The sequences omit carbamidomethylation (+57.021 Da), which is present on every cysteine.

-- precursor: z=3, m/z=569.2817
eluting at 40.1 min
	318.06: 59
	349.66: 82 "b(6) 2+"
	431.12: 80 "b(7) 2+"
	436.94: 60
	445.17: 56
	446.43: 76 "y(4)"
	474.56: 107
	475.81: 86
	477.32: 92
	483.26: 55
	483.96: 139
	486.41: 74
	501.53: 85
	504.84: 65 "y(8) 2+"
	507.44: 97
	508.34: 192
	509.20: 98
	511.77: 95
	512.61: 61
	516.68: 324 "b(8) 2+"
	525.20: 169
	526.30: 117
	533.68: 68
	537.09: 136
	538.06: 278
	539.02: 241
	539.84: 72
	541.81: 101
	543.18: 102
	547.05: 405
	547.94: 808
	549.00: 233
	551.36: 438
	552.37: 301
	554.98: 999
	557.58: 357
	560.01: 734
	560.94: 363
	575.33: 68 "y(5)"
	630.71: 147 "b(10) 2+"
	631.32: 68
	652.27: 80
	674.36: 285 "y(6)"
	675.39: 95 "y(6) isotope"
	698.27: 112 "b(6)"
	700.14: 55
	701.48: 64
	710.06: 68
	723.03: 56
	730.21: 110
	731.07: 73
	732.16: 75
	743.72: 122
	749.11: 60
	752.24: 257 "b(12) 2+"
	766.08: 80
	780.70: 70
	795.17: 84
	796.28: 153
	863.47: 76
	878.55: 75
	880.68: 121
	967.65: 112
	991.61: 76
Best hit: RHMGTDYK[+43.0058]VEIEGK [fairly confident]; [+43.0058]-RHMGTDYKVEIEGK [doubtful]
Localization is not certain.
Theoretical neutral mass: 1704.8254 Da; Precursor mass error: -1.2 ppm; Share of listed intensity explained: 15%; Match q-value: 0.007; Source protein: Chaperone protein DnaK (dnaK, P17820); Location: 69-82; Observed mass: 1704.823 Da; Residues the ladder does not order: R1-D6, I11-E12, G13-K14

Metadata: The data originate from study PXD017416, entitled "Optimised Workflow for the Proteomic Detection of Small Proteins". The sample originates from Bacillus subtilis subsp. subtilis str. 168. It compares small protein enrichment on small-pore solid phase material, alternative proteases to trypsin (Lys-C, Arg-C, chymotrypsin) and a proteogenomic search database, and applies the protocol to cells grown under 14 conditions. Sample conditions: strain: 168 trp+; material: cells; extract: Lys-C digest; method: LTQ Orbitrap Elite, CID. Protease used: trypsin. The data were collected using CID fragmentation. Expect fragment mass errors of up to 0.5 m/z.